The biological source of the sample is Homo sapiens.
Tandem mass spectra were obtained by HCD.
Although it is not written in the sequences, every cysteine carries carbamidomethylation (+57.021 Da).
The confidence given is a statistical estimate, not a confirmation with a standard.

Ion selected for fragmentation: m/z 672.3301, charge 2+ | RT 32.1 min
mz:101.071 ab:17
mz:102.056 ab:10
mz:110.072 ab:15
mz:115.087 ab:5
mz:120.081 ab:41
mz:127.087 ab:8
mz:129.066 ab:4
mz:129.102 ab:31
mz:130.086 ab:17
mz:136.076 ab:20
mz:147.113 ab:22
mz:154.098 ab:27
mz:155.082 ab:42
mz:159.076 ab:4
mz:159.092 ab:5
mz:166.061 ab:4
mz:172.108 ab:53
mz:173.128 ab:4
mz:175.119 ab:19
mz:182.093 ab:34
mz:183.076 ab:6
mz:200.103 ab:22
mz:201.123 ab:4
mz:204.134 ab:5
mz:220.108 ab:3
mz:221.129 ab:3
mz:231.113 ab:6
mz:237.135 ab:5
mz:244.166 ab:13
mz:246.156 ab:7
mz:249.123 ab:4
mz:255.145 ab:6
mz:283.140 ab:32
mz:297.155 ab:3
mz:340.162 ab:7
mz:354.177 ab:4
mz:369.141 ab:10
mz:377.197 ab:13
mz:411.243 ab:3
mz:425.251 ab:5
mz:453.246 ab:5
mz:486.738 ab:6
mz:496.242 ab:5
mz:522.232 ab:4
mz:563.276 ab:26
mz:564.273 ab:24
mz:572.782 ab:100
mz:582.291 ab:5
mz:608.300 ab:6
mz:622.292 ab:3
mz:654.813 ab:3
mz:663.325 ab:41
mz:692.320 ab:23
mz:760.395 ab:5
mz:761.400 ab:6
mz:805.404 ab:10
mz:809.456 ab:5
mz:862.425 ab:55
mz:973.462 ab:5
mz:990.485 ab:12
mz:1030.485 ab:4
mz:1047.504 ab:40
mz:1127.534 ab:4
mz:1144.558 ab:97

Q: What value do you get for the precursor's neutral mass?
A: Neutral mass = 2 × (m/z − 1.00728) = 1342.646 Da.

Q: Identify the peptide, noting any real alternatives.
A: QAPGQGLEWMGGI (90%)

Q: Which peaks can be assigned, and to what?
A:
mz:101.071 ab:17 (a1)
mz:102.056 ab:10 (immonium E)
mz:110.072 ab:15 (?)
mz:115.087 ab:5 (?)
mz:120.081 ab:41 (?)
mz:127.087 ab:8 (int. PG-CO)
mz:129.066 ab:4 (?)
mz:129.102 ab:31 (?)
mz:130.086 ab:17 (?)
mz:136.076 ab:20 (?)
mz:147.113 ab:22 (?)
mz:154.098 ab:27 (?)
mz:155.082 ab:42 (int. PG)
mz:159.076 ab:4 (?)
mz:159.092 ab:5 (immonium W)
mz:166.061 ab:4 (?)
mz:172.108 ab:53 (a2)
mz:173.128 ab:4 (?)
mz:175.119 ab:19 (?)
mz:182.093 ab:34 (b2-H2O)
mz:183.076 ab:6 (b2-NH3)
mz:200.103 ab:22 (b2)
mz:201.123 ab:4 (?)
mz:204.134 ab:5 (?)
mz:220.108 ab:3 (?)
mz:221.129 ab:3 (?)
mz:231.113 ab:6 (?)
mz:237.135 ab:5 (?)
mz:244.166 ab:13 (?)
mz:246.156 ab:7 (?)
mz:249.123 ab:4 (?)
mz:255.145 ab:6 (?)
mz:283.140 ab:32 (?)
mz:297.155 ab:3 (b3)
mz:340.162 ab:7 (?)
mz:354.177 ab:4 (b4)
mz:369.141 ab:10 (?)
mz:377.197 ab:13 (y4)
mz:411.243 ab:3 (?)
mz:425.251 ab:5 (?)
mz:453.246 ab:5 (?)
mz:486.738 ab:6 (?)
mz:496.242 ab:5 (?)
mz:522.232 ab:4 (b6-NH3)
mz:563.276 ab:26 (y5)
mz:564.273 ab:24 (?)
mz:572.782 ab:100 (?)
mz:582.291 ab:5 (int. PGQGLE)
mz:608.300 ab:6 (?)
mz:622.292 ab:3 (?)
mz:654.813 ab:3 (?)
mz:663.325 ab:41 (prec-H2O++)
mz:692.320 ab:23 (y6)
mz:760.395 ab:5 (?)
mz:761.400 ab:6 (?)
mz:805.404 ab:10 (y7)
mz:809.456 ab:5 (?)
mz:862.425 ab:55 (y8)
mz:973.462 ab:5 (y9-NH3)
mz:990.485 ab:12 (y9)
mz:1030.485 ab:4 (y10-NH3)
mz:1047.504 ab:40 (y10)
mz:1127.534 ab:4 (y11-NH3)
mz:1144.558 ab:97 (y11)

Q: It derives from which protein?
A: Immunoglobulin heavy variable 1-69D (IGHV1-69D, A0A0B4J2H0), residues 58 to 70 (not unique: other genes encoding it, 1).